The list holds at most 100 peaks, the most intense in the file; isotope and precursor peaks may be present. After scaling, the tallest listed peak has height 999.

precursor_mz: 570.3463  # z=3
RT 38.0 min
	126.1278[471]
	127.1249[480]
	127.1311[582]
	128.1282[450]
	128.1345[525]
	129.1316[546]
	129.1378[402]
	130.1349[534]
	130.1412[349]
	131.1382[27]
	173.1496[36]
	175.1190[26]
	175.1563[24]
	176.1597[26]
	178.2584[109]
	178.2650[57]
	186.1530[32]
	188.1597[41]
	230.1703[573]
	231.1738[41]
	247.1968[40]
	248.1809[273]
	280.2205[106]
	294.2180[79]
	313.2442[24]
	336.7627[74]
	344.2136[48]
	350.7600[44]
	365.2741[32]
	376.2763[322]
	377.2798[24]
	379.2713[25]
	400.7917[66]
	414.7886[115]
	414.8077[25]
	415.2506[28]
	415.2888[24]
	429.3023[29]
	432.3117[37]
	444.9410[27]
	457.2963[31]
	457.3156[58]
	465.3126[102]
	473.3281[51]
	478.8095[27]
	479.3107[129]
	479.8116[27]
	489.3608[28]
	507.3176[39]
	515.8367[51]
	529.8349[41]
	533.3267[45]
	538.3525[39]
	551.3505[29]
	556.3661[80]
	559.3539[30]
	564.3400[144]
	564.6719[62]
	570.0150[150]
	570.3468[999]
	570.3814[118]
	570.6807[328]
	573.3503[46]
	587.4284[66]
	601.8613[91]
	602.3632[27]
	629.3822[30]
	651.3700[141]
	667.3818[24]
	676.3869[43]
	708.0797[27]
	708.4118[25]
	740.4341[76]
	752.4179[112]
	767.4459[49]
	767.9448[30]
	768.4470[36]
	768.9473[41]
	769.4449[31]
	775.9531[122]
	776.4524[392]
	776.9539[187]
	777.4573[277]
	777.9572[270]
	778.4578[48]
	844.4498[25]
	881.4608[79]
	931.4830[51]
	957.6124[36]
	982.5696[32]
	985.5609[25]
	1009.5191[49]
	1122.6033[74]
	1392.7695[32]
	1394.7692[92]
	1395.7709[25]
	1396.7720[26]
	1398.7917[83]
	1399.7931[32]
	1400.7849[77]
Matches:
- (tmt)-K(tmt)LQETSGMK(tmt): 0.99
Chemical formula: C66[13C]12H136N15[15N]3O21S
Calculated mass: 1708.0162 Da
Matched intensity: 65%
Bonds covered: 8 of 8
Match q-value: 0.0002
Order not shown by the fragments: none
Labelled peaks:
mz,ion
126.1278,tag reporter
127.1249,tag reporter
127.1311,tag reporter
128.1282,tag reporter
128.1345,tag reporter
129.1316,tag reporter
129.1378,tag reporter
130.1349,tag reporter
130.1412,tag reporter
131.1382,tag reporter
230.1703,intact tag
231.1738,intact tag 13C
294.2180,b1^2
350.7600,b2^2
376.2763,y1
377.2798,y1 13C
414.7886,b3^2
415.2888,b3^2 13C
479.3107,b4^2
479.8116,b4^2 13C
507.3176,y2
529.8349,b5^2
564.3400,y3
570.3468,precursor^3
570.6807,precursor^3 13C
573.3503,b6^2
587.4284,b1
601.8613,b7^2
602.3632,b7^2 13C
651.3700,y4
667.3818,b8^2
752.4179,y5
881.4608,y6
957.6124,b4
1009.5191,y7
1122.6033,y8

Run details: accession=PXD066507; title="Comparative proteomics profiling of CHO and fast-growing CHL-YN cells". Sample source (organism): Cricetulus griseus. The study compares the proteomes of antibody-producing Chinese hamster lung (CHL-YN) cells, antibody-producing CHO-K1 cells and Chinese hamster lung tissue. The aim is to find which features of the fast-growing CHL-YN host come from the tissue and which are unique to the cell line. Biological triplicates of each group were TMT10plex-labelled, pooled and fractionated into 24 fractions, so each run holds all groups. RIPA lysis, DTT/iodoacetamide, SP3 cleanup, on-bead trypsin digestion, TMT10plex labelling, pooling, basic reversed-phase fractionation into 24 fractions; nanoLC C18 90 min gradient, Orbitrap Fusion Lumos, data-dependent top-15 HCD MS2. Sample details: tmt channels: CHO-K1-IgG cells, CHL-YN-IgG cells, lung tissue (triplicates); fraction: 12. Protease for the digest: trypsin. Acquired on Orbitrap Fusion Lumos with HCD.